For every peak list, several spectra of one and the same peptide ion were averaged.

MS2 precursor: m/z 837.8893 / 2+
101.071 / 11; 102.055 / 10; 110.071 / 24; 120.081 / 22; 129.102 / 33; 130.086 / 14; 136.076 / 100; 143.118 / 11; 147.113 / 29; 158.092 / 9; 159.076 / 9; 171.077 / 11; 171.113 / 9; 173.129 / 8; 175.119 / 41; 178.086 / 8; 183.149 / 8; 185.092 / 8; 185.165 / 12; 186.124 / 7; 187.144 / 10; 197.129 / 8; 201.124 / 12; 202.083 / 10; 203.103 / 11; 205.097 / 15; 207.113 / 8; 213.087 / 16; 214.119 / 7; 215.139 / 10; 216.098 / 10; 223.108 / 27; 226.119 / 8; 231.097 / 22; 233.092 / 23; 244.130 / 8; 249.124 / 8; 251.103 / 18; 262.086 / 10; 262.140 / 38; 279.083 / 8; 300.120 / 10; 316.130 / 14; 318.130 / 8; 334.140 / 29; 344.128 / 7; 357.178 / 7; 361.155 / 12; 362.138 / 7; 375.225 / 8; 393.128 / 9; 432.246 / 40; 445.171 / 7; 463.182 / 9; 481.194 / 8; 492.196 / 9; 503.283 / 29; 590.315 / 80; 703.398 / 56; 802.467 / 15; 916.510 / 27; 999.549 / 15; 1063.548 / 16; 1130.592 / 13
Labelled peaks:
147.11,y1
262.14,y2
375.23,y3
432.25,y4
503.28,y5
590.32,y6
703.40,y7
802.47,y8
916.51,y9
1063.55,y10
251.10,b2
481.19,b4
129.10,y1-H2O
130.09,y1-NH3
244.13,y2-H2O
999.55,y10-CH4SO
1130.59,y11-CH4SO
233.09,b2-H2O
334.14,b3-H2O
463.18,b4-H2O
223.11,a2
143.12,GL-CO internal
159.08,SA internal
171.11,GL internal
173.13,IS-CO internal
186.12,NV-CO internal
201.12,IS internal
203.10,TE-CO internal
213.09,TE-H2O internal
214.12,NV internal
216.10,SAG internal
231.10,TE internal
262.09,M[Oxidation]N internal
279.08,MM[Oxidation] internal
300.12,STE-H2O internal
318.13,STE internal
344.13,TEM-H2O internal
357.18,AGLD internal
361.16,M[Oxidation]NV internal
362.14,TEM internal
393.13,MM[Oxidation]N internal
492.20,MM[Oxidation]NV internal
102.06,imm. E
136.08,imm. Y
ID: YSTEMM[Oxidation]NVISAGLDK - probable, 95%
Mods: oxidation on M6
Elemental formula: C70H115N17O26S2
Monoisotopic mass: 1673.7641 Da
Cleavages seen: 12 of 14
Protein match: Outer membrane protein assembly factor BamC (bamC, P0A903)
Protein's organism: Escherichia coli
Order not fixed by the main ion series: Y1-S2, T3-E4

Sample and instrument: Organism of origin: Escherichia coli. Fragmentation method: HCD.